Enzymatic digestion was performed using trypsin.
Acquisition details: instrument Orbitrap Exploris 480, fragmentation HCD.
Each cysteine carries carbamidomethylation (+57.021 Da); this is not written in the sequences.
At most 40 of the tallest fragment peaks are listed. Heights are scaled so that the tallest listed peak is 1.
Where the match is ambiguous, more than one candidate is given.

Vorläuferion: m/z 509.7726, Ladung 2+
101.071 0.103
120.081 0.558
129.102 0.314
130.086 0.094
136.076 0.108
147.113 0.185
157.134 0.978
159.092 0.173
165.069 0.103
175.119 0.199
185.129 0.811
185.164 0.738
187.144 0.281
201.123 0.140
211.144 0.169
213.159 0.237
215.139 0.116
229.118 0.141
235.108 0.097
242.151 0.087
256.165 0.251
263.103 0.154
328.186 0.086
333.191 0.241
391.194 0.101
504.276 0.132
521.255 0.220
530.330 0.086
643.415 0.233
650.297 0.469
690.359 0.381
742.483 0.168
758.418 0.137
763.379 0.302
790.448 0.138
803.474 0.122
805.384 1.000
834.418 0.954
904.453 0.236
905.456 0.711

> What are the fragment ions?
147.113 = y1 +K, 333.191 = y2 +W, 521.255 = y4 +GM, 650.297 = y5 +E, 763.379 = y6 +I, 834.418 = y7 +A, 905.456 = y8 +A, 185.129 = b2 +LA, 256.165 = b3 +A, 129.102 = y1-H2O, 130.086 = y1-NH3, 157.134 = a2, 159.092 = Imm-W

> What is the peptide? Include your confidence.
LAAIEGMWK, confident

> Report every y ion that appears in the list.
y1, y2, y4, y5, y6, y7 and y8.

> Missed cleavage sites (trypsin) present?
The peptide contains none.

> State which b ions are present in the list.
b2 and b3.